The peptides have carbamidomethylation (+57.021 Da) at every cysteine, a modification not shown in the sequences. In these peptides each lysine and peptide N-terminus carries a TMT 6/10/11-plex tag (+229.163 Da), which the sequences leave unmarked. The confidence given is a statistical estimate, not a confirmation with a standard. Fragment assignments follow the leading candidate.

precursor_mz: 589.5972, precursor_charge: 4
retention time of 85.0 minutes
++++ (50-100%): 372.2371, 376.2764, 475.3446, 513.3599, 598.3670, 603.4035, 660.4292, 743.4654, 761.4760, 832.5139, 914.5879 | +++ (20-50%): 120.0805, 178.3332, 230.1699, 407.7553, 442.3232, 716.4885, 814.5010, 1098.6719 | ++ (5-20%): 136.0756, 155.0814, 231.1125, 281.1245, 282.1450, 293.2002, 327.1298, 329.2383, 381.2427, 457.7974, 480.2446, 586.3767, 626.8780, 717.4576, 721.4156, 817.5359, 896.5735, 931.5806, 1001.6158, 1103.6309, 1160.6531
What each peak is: 376.2764 = y1 +K | 475.3446 = y2 +V | 603.4035 = y3 +Q | 716.4885 = y4 +I | 817.5359 = y5 +T | 914.5879 = y6 +P | 457.7974 = y6++ | 1001.6158 = y7 +S | 1098.6719 = y8 +P | 598.3670 = y9++ +P | 626.8780 = y10++ +G | 329.2383 = b1 +V | 442.3232 = b2 +L | 513.3599 = b3 +A | 660.4292 = b4 +F | 761.4760 = b5 +T | 832.5139 = b6 +A | 931.5806 = b7 +V | 1103.6309 = b9 +GD | 1160.6531 = b10 +G | 586.3767 = y3-NH3 | 896.5735 = y6-H2O | 743.4654 = b5-H2O | 814.5010 = b6-H2O | 155.0814 = GP internal | 282.1450 = PPS internal | 327.1298 = GDGP internal | 480.2446 = PPSPT internal | 120.0805 = imm F | 230.1699 = intact tag
Peptide call: VLAFTAVGDGPPSPTIQVK - 99%
Chemical formula: C103[13C]8H181N23[15N]2O30 | Calculated monoisotopic mass: 2354.3615 Da | Precursor mass error: -0.8 ppm | Matched intensity: 85% | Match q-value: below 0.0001 | Organism: Homo sapiens | Precursor neutral mass: 2354.360 Da

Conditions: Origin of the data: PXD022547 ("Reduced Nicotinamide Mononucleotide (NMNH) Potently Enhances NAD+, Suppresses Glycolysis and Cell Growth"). The sample was taken from Homo sapiens. Experimental condition: material: cultured cells. Proteins were subjected to digestion with trypsin. MS/MS on Orbitrap Fusion Lumos, fragmentation by HCD.